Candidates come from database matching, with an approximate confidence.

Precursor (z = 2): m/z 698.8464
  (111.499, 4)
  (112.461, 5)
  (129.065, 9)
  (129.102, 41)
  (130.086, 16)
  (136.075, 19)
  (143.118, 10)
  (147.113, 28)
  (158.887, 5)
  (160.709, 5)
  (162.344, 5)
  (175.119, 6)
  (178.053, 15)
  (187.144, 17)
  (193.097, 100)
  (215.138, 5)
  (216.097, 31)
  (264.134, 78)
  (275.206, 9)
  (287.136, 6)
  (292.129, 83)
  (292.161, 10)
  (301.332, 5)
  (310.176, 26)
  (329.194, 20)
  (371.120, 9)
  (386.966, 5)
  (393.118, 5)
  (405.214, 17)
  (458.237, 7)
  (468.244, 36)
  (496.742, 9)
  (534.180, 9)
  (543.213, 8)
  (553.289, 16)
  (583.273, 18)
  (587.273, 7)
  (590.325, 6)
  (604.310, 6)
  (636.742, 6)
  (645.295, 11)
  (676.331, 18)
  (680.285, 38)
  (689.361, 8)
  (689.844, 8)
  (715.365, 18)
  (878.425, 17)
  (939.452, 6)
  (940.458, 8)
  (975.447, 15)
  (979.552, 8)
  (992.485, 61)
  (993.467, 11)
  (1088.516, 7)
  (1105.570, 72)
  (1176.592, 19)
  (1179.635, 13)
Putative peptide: [Carbamidomethyl]-YALNYKEEGPR
Chance of being right: 75%
Not ruled out: -
Fragment assignments:
193.097	a1
292.129	b2
264.134	a2
1105.570	y9
992.485	y8
329.194	y3
136.075	immonium Y
1176.592	y10
715.365	y6
405.214	b3
878.425	y7
553.289	y9^2
975.447	y8-NH3
496.742	y8^2
689.844	p-H2O^2
458.237	y4
1088.516	y9-NH3
587.273	y5
939.452	b7
175.119	y1

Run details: The biological source of the sample is Flavobacterium johnsoniae. Experimental condition: strain: CJ1827 (streptomycin-resistant derivative of ATCC 17061); material: cell lysate; medium: Casitone Yeast Extract (CYE); extract: anti-GFP co-immunoprecipitation after DSSO cross-linking. Protease used: trypsin. Source instrument: Q Exactive Plus. Where isotope peaks gave a fragment's charge, it was converted to its singly charged m/z.